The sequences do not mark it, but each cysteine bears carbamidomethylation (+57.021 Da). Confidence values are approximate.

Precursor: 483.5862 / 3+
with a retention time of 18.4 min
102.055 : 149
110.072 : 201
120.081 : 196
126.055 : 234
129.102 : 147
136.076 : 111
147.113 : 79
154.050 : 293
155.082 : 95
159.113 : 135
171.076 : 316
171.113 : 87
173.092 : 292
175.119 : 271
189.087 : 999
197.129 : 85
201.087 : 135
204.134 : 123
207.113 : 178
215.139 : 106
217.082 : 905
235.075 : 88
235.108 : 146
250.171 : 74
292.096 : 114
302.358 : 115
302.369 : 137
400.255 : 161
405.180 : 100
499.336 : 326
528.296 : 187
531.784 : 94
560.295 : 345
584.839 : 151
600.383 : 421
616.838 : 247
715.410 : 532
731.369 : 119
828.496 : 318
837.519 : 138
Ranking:
#1 SELGSM[Oxidation]IDTPVKR - firm, 99%
Modified residues: oxidation on M6
Precursor error: +1.9 ppm
Neutral mass: 1447.737 Da
Termini: one end was not made by the enzyme
Annotated peaks:
102.055 : 149 "imm. E"
110.072 : 201 "none"
120.081 : 196 "none"
126.055 : 234 "none"
129.102 : 147 "none"
136.076 : 111 "none"
147.113 : 79 "none"
154.050 : 293 "none"
155.082 : 95 "none"
159.113 : 135 "none"
171.076 : 316 "none"
171.113 : 87 "LG internal"
173.092 : 292 "none"
175.119 : 271 "y1+"
189.087 : 999 "a2+"
197.129 : 85 "PV internal"
201.087 : 135 "none"
204.134 : 123 "none"
207.113 : 178 "none"
215.139 : 106 "none"
217.082 : 905 "b2+"
235.075 : 88 "SM[Oxidation] internal"
235.108 : 146 "none"
250.171 : 74 "y4++"
292.096 : 114 "GSM[Oxidation] internal"
302.358 : 115 "none"
302.369 : 137 "none"
400.255 : 161 "none"
405.180 : 100 "LGSM[Oxidation] internal"
499.336 : 326 "y4+"
528.296 : 187 "y10-CH4SO++"
531.784 : 94 "y9++"
560.295 : 345 "y10++"
584.839 : 151 "y11-CH4SO++"
600.383 : 421 "y5+"
616.838 : 247 "y11++"
715.410 : 532 "y6+"
731.369 : 119 "none"
828.496 : 318 "y7+"
837.519 : 138 "none"

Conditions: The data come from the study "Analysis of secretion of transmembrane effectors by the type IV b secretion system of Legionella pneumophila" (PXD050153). The biological source of the sample is Legionella pneumophila. Peptides were generated by digestion with trypsin. The instrument was Q Exactive, and the fragmentation method was HCD.